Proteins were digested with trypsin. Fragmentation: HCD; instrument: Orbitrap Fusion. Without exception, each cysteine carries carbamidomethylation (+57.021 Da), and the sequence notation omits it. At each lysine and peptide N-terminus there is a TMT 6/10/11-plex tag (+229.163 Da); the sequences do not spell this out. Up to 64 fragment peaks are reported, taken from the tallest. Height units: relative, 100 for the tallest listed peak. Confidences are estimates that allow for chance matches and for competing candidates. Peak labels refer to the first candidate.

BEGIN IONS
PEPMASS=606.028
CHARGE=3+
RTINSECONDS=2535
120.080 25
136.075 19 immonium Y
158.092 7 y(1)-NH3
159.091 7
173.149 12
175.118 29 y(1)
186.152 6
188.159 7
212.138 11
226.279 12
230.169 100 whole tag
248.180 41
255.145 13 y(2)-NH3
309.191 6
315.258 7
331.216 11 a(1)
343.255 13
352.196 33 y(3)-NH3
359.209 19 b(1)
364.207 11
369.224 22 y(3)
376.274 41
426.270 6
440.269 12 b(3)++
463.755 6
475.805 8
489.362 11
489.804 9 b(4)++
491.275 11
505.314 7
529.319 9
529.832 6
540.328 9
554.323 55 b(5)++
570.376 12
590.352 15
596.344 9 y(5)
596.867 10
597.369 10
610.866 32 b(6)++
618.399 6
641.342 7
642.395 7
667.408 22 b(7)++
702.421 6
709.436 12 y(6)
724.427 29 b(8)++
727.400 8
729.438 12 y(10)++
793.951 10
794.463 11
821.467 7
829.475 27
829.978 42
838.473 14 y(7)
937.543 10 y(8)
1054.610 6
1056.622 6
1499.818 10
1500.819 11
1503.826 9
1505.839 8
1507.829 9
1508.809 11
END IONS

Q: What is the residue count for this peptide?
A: It contains 11 residues.

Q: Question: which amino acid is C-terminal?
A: Arginine, R.

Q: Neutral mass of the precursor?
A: 1815.062 Da = 3 × (m/z − 1.00728).

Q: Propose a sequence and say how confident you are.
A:
1. EYKVEILNPPR | confident, 99%

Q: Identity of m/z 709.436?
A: Identity of m/z 709.436: y(6) - the last 6 residues (ILNPPR), charge 1+.